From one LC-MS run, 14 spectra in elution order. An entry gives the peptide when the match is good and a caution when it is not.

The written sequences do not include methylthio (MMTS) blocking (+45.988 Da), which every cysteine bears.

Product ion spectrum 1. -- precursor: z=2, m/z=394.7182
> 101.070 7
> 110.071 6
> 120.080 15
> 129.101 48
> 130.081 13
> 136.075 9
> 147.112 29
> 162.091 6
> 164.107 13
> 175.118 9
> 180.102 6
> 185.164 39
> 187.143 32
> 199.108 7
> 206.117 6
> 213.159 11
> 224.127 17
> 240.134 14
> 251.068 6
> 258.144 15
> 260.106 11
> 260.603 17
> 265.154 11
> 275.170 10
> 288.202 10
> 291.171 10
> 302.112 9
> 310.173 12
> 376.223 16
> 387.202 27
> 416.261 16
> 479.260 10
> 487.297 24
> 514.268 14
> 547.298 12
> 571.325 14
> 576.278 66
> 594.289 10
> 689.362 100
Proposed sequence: VLD[Dehydrated]GFQK
Assignment confidence: good
Annotation: 101.070 Imm-Q, 120.080 Imm-F, 129.101 y1-H2O+, 147.112 y1+, 185.164 a2+, 213.159 b2+, 240.134 y4++, 258.144 y2-NH3+, 275.170 y2+, 302.112 int D[Dehydrated]GF, 310.173 b3+, 479.260 y4+, 514.268 b5+, 576.278 y5+, 689.362 y6+

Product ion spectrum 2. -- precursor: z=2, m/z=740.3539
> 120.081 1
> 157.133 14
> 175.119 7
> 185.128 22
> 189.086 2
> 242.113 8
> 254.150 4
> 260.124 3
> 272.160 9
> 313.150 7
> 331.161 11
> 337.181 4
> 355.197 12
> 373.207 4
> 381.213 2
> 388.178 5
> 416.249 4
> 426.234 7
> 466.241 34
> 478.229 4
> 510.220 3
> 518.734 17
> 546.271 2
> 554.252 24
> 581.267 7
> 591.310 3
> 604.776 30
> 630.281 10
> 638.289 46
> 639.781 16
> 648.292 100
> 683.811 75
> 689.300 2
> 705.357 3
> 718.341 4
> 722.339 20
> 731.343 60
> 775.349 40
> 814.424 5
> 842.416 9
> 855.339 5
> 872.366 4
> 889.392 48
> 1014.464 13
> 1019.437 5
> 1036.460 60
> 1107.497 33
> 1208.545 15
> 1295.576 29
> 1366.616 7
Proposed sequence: IASTAFNHGDGSFR
Assignment confidence: fair
Annotation: 120.081 Imm-F, 157.133 a2+, 175.119 y1+, 185.128 b2+, 189.086 int ST, 242.113 int AST-H2O, 254.150 b3-H2O+, 260.124 int AST, 272.160 b3+, 331.161 int ASTA, 355.197 b4-H2O+, 373.207 b4+, 388.178 y7++, 426.234 b5-H2O+, 466.241 y4+, 510.220 y9-NH3++, 518.734 y9++, 554.252 y10++, 581.267 y5+, 591.310 b6+, 604.776 y11++, 638.289 y6+, 639.781 y12-NH3++, 648.292 y12++, 683.811 y13++, 705.357 b7+, 731.343 precursor-H2O++, 775.349 y7+, 814.424 a8+, 842.416 b8+, 872.366 y8-NH3+, 889.392 y8+, 1014.464 b10+, 1019.437 y9-NH3+, 1036.460 y9+, 1107.497 y10+, 1208.545 y11+, 1295.576 y12+, 1366.616 y13+

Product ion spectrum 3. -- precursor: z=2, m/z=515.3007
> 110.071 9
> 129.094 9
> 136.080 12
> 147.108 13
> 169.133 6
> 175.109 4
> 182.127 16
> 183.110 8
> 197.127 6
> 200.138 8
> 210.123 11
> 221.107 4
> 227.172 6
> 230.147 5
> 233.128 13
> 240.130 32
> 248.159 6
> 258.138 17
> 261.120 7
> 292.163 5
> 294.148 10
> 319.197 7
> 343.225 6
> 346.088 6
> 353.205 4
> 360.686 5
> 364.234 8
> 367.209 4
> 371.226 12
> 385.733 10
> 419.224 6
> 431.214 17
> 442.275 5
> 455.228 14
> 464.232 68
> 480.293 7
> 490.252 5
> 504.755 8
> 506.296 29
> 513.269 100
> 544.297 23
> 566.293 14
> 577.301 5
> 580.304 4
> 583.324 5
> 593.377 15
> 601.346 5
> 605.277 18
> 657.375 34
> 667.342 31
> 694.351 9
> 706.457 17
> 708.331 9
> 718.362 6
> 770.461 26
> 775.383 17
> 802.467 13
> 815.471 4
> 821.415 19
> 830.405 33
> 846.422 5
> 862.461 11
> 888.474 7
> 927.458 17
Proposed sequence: GSIIILHM[Oxidation]K with an M+2 precursor
Assignment confidence: good
Annotation: 110.071 Imm-H, 230.147 a3+, 240.130 b3-H2O+, 294.148 y2+, 364.234 int ILH, 367.209 y3-CH4SO+, 371.226 b4+, 385.733 y6++, 442.275 y7++, 480.293 y4-CH4SO+, 544.297 y4+, 593.377 y5-CH4SO+, 657.375 y5+, 706.457 y6-CH4SO+, 770.461 y6+

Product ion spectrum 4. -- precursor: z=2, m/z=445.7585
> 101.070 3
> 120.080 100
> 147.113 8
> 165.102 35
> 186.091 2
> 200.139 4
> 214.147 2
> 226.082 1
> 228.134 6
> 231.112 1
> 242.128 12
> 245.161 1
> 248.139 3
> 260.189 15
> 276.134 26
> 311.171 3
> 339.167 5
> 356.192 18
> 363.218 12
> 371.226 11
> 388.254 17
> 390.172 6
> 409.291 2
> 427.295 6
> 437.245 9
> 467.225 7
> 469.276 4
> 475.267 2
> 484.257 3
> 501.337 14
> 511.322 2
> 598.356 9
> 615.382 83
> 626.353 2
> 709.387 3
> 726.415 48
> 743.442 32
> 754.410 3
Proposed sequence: FQNIQLK
Assignment confidence: firm
Annotation: 101.070 Imm-Q, 120.080 Imm-F, 147.113 y1+, 200.139 int NI-CO, 228.134 int NI, 248.139 a2+, 276.134 b2+, 356.192 int QNI, 371.226 y3-NH3+, 388.254 y3+, 390.172 b3+, 437.245 precursor-NH3++, 469.276 int NIQL, 501.337 y4+, 598.356 y5-NH3+, 615.382 y5+, 726.415 y6-NH3+, 743.442 y6+

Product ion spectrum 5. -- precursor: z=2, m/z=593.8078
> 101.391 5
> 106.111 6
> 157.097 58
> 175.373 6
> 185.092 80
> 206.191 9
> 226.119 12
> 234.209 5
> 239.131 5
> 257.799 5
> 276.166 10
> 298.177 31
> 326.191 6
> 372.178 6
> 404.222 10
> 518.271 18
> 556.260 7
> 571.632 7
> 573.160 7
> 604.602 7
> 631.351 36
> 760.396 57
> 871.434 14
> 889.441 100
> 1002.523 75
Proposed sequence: [Delta:H(2)C(2)]-SALEELNQTR
Assignment confidence: fair
Annotation: 157.097 a2+, 185.092 b2+, 276.166 y2+, 298.177 b3+, 372.178 int LEE, 404.222 y3+, 518.271 y4+, 556.260 b5+, 631.351 y5+, 760.396 y6+, 871.434 y7-H2O+, 889.441 y7+, 1002.523 y8+

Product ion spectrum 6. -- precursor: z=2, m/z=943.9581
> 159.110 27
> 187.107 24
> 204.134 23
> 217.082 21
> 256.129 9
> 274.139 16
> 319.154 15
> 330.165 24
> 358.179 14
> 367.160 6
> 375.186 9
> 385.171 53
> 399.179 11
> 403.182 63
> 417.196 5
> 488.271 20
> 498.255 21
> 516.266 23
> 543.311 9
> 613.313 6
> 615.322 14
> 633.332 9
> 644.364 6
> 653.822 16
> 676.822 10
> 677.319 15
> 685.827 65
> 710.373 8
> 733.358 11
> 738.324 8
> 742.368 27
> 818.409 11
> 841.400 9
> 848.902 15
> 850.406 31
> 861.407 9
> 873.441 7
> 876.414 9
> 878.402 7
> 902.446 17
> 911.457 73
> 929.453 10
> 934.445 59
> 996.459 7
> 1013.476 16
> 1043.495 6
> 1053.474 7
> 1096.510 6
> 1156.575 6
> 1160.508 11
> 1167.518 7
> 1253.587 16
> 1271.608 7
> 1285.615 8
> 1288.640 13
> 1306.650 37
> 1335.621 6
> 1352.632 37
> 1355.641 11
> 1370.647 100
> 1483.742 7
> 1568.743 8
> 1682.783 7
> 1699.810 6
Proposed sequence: VDSTIPFEFMMLVNDK with an M+1 precursor
Assignment confidence: fair
Lower-ranked matches: VSDTIPFEFMMLVNDK with an M+1 precursor, speculative
The peaks leave doubt about the order of one residue pair.
Annotation (first sequence): 187.107 a2+, 274.139 a3+, 375.186 a4+, 385.171 b4-H2O+, 403.182 b4+, 417.196 int DSTI, 488.271 a5+, 498.255 b5-H2O+, 516.266 b5+, 613.313 b6+, 676.822 y11-H2O++, 677.319 y11-NH3++, 685.827 y11++, 733.358 y12-H2O++, 742.368 y12++, 934.445 precursor-H2O++, 1352.632 y11-H2O+, 1370.647 y11+, 1483.742 y12+

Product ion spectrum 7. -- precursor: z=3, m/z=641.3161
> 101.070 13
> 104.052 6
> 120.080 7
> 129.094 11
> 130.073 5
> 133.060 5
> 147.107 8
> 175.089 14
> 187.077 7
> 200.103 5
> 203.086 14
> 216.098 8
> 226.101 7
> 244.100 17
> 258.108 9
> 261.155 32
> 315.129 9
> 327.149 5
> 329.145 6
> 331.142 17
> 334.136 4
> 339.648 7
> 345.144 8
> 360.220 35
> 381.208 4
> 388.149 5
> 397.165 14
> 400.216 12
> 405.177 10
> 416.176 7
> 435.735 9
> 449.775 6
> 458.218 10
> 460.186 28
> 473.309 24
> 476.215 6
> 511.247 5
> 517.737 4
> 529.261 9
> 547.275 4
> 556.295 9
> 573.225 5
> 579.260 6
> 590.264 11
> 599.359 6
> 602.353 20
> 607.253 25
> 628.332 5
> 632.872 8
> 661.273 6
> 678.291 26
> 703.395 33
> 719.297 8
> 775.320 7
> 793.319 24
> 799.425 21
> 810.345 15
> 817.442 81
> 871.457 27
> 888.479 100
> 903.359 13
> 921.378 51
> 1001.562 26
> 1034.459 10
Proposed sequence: MAQEFAN[Deamidated]QLANTEIVNK
Assignment confidence: good
Annotation: 101.070 Imm-Q, 104.052 Imm-M, 120.080 Imm-F, 175.089 a2+, 200.103 int AQ, 203.086 b2+, 216.098 int NT, 258.108 int QE, 261.155 y2+, 315.129 int AN[Deamidated]Q, 329.145 int AQE, 331.142 b3+, 360.220 y3+, 400.216 y7-H2O++, 405.177 int QEF, 416.176 int ANTE, 435.735 y8-H2O++, 460.186 b4+, 473.309 y4+, 476.215 int AQEF, 579.260 a5+, 602.353 y5+, 607.253 b5+, 678.291 b6+, 703.395 y6+, 793.319 b7+, 799.425 y7-H2O+, 817.442 y7+, 871.457 y8-NH3+, 888.479 y8+, 903.359 b8-H2O+, 921.378 b8+, 1001.562 y9+, 1034.459 b9+

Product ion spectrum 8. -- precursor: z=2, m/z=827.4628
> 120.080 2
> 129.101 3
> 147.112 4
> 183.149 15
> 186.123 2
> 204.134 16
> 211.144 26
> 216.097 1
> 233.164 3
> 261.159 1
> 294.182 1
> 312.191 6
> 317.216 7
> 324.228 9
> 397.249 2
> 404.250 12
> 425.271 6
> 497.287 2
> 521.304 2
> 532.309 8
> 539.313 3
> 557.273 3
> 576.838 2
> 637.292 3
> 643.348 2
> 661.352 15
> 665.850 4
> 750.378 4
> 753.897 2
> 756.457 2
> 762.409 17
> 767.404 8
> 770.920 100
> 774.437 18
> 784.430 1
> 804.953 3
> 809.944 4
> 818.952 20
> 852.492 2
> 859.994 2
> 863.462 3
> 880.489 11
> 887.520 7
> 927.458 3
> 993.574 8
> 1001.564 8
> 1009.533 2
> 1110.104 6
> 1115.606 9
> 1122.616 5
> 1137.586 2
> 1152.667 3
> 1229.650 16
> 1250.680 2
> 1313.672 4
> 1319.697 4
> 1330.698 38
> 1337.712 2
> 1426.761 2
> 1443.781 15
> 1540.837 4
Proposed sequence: none found

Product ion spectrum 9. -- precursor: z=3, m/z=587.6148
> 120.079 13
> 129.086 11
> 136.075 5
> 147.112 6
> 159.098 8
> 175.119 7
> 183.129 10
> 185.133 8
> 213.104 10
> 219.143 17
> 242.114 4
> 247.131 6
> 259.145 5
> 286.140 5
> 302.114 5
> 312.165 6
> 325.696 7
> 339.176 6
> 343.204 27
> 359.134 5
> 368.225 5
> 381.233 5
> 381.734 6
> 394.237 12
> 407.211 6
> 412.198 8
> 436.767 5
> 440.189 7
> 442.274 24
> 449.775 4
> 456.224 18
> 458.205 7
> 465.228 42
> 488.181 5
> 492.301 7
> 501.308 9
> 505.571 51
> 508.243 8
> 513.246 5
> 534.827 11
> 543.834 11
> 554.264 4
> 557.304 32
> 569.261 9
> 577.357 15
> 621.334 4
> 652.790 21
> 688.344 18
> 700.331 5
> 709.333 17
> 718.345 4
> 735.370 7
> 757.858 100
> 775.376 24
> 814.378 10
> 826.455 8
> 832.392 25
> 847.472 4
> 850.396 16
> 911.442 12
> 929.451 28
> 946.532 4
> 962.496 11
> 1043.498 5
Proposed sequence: EW[Trp->Kynurenin]GVEINPGSMDVPAR
Assignment confidence: good
Annotation: 175.119 y1+, 242.114 int PGS, 286.140 int GVE, 302.114 b2-H2O+, 343.204 y3+, 359.134 b3-H2O+, 442.274 y4+, 456.224 y9-H2O++, 458.205 b4-H2O+, 465.228 y9++, 488.181 int PGSMD, 513.246 y10-H2O++, 557.304 y5+, 688.344 y6+, 700.331 b6-H2O+, 718.345 b6+, 775.376 y7+, 814.378 b7-H2O+, 832.392 b7+, 911.442 b8-H2O+, 929.451 b8+, 1043.498 y10+

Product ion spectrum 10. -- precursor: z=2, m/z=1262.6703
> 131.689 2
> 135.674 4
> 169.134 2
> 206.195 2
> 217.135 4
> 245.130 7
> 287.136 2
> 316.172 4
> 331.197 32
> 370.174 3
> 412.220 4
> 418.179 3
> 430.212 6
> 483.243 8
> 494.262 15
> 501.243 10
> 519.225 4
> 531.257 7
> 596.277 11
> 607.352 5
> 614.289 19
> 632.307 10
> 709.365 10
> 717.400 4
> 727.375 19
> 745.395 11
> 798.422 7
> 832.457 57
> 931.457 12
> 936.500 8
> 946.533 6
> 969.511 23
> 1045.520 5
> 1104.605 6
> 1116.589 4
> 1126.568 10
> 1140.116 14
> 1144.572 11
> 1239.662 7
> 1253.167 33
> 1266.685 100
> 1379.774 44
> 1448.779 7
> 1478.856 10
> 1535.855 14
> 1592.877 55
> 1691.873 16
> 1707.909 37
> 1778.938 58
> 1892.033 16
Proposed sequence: LMANTTIADGGVLPSIHPQLYPSK with an M+1 precursor
Assignment confidence: firm
Annotation: 217.135 a2+, 245.130 b2+, 287.136 int ANT, 316.172 b3+, 331.197 y3+, 418.179 int MANT, 430.212 b4+, 494.262 y4+, 531.257 b5+, 607.352 y5+, 614.289 b6-H2O+, 632.307 b6+, 717.400 y6-H2O+, 727.375 b7-H2O+, 745.395 b7+, 798.422 b8-H2O+, 832.457 y7+, 931.457 b9+, 946.533 y18++, 969.511 y8+, 1104.605 y21++, 1126.568 b12-H2O+, 1140.116 y22++, 1144.572 b12+, 1239.662 b13-H2O+, 1253.167 precursor-H2O++, 1266.685 y11+, 1379.774 y12+, 1478.856 y13+, 1535.855 y14+, 1592.877 y15+, 1691.873 b17+, 1707.909 y16+, 1778.938 y17+, 1892.033 y18+

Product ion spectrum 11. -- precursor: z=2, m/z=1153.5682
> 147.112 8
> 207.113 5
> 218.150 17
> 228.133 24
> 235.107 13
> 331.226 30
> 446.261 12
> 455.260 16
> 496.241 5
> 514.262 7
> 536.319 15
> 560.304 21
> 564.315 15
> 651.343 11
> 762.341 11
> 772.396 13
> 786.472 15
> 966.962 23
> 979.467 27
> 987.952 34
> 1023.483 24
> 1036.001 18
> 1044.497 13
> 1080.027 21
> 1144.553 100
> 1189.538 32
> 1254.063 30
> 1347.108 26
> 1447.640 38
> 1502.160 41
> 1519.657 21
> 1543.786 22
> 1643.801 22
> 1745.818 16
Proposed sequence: SFINQGDWGNREDLINDLAK with an M+1 precursor
Assignment confidence: good
Annotation: 147.112 y1+, 207.113 a2+, 218.150 y2+, 228.133 int IN, 235.107 b2+, 446.261 y4+, 514.262 int REDL, 560.304 y5+, 762.341 b7+, 772.396 y13++, 786.472 y7+, 979.467 y17++, 987.952 b17++, 1036.001 y18++, 1044.497 b18++, 1144.553 precursor-NH3++, 1519.657 b13+, 1543.786 y13+, 1745.818 b15+

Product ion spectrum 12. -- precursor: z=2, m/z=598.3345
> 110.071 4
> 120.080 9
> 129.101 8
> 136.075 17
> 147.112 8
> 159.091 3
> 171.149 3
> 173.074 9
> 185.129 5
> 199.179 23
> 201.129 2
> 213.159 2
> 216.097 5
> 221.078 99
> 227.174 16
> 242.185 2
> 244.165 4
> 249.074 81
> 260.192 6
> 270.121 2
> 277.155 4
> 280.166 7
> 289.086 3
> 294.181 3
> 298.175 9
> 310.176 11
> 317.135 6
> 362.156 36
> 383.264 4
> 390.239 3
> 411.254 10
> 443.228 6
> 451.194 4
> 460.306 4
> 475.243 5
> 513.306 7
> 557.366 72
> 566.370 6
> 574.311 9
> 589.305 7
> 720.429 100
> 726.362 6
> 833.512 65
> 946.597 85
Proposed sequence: CVLLYPSIIK with an M+1 precursor
Assignment confidence: firm
Annotation: 129.101 y1-H2O+, 136.075 Imm-Y, 147.112 y1+, 199.179 int LL-CO, 213.159 int VL, 221.078 a2+, 227.174 int LL, 242.185 y2-H2O+, 249.074 b2+, 260.192 y2+, 277.155 int LY, 280.166 int PSI-H2O, 298.175 int PSI, 362.156 b3+, 390.239 int LLY, 460.306 y4+, 475.243 b4+, 557.366 y5+, 720.429 y6+, 833.512 y7+, 946.597 y8+

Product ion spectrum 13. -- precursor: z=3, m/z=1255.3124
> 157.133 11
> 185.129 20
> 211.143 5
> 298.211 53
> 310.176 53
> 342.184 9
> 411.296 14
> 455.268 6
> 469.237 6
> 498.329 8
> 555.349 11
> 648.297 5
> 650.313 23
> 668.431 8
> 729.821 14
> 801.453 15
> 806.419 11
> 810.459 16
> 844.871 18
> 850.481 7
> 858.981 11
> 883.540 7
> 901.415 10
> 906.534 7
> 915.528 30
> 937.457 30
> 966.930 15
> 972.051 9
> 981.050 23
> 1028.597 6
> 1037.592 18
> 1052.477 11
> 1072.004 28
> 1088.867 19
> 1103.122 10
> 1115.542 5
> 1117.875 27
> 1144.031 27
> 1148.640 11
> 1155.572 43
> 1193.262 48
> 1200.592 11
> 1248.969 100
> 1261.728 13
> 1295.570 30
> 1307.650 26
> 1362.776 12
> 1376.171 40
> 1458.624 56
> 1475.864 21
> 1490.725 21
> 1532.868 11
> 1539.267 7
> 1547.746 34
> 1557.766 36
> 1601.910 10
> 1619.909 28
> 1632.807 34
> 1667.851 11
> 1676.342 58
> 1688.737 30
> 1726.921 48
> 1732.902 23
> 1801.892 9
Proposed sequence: AIIISGLNTQHLTLGSPIMIMVYNEDMRPQDYK with an M+2 precursor
Assignment confidence: firm
Annotation: 157.133 a2+, 185.129 b2+, 211.143 int PI, 298.211 b3+, 310.176 y2+, 342.184 int PIM, 411.296 b4+, 455.268 int PIMI, 469.237 y7++, 498.329 b5+, 555.349 b6+, 648.297 y10++, 650.313 y5+, 668.431 b7+, 729.821 y11++, 801.453 b16-H2O++, 806.419 y6+, 810.459 b16++, 844.871 y13++, 850.481 b17-NH3++, 858.981 b17++, 883.540 b9+, 901.415 y14++, 906.534 b18-H2O++, 915.528 b18++, 937.457 y7+, 966.930 y15++, 972.051 b19-H2O++, 981.050 b19++, 1028.597 b20-H2O++, 1037.592 b20++, 1052.477 y8+, 1072.004 y17++, 1103.122 b21++, 1115.542 y18++, 1144.031 y19++, 1148.640 b11+, 1155.572 y30+++, 1193.262 y31+++, 1200.592 y20++, 1248.969 precursor-NH3+++, 1261.728 b12+, 1295.570 y10+, 1307.650 y22++, 1362.776 b13+, 1376.171 y23++, 1458.624 y11+, 1475.864 b14+, 1490.725 y25++, 1532.868 b15+, 1547.746 y26++, 1601.910 b16-H2O+, 1619.909 b16+, 1632.807 y28++, 1676.342 y29++, 1688.737 y13+

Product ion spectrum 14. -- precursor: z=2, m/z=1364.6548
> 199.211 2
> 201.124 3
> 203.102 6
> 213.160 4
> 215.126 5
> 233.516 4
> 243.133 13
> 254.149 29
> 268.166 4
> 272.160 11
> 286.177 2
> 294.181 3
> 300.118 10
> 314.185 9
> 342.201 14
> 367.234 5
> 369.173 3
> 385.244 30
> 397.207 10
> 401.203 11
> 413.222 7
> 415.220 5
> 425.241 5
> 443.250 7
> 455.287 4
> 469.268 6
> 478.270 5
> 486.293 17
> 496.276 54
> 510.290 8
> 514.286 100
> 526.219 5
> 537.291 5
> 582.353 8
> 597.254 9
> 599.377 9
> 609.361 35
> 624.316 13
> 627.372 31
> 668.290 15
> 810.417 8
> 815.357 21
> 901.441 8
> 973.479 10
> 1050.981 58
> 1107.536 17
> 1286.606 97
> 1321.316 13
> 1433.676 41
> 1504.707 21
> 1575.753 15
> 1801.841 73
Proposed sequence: ATVLEIPSDPEAAFPSEYSVSGWFK with an M+1 precursor
Assignment confidence: good
Annotation: 201.124 int TV, 213.160 int VL, 243.133 int LE, 254.149 b3-H2O+, 272.160 b3+, 294.181 y2+, 300.118 int PSD, 342.201 int VLE, 367.234 b4-H2O+, 385.244 b4+, 443.250 int TVLE, 455.287 int VLEI, 486.293 a5+, 496.276 b5-H2O+, 514.286 b5+, 526.219 int PSDPE, 597.254 int PSDPEA, 599.377 a6+, 609.361 b6-H2O+, 624.316 y5+, 627.372 b6+, 810.417 y7+, 973.479 y8+, 1050.981 y19++, 1107.536 y20++, 1286.606 y11+, 1433.676 y12+, 1504.707 y13+, 1575.753 y14+, 1801.841 y16+

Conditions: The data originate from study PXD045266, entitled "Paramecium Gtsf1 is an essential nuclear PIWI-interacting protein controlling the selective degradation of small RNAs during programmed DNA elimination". The sample was prepared from Paramecium triaurelia. Recorded for this sample: strain: 51; material: whole cells; time: about 1.5 h before onset of autogamy; extract: anti-FLAG immunoprecipitation. enzyme=trypsin. The instrument in this experiment was LTQ Orbitrap Elite.